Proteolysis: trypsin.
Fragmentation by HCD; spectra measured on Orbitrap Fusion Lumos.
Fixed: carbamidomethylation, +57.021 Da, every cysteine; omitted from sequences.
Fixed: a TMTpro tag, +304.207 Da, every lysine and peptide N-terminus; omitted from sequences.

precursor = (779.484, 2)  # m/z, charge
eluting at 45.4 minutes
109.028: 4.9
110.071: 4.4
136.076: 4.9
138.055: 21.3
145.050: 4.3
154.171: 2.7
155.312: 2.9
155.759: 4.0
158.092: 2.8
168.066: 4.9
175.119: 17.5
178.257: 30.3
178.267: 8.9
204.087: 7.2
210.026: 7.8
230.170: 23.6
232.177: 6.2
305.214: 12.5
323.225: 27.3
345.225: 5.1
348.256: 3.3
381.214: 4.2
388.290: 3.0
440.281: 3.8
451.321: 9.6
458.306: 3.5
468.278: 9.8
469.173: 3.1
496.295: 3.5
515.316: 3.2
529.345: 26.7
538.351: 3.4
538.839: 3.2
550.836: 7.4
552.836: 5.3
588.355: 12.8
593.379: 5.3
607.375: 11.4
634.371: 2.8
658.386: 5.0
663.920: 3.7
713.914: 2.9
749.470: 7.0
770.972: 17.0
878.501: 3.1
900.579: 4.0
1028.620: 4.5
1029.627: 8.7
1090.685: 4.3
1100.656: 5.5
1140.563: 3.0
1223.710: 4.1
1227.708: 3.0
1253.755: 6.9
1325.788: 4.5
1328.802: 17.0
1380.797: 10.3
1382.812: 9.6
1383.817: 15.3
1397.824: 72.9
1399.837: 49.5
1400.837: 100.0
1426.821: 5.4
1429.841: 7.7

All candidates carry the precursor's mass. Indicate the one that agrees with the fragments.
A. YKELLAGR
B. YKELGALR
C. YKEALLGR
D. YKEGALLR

Result: C, YKEALLGR.

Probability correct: 99%
Annotation: 136.076 is Imm-Y; 158.092 is y1-NH3; 175.119 is y1; 305.214 is cleaved tag; 345.225 is y3; 440.281 is a1; 458.306 is y4; 468.278 is b1; 529.345 is y5; 550.836 is b4++; 607.375 is b5++; 658.386 is y6; 663.920 is b6++; 770.972 is precursor-NH3++; 900.579 is b2; 1029.627 is b3; 1090.685 is y7; 1100.656 is b4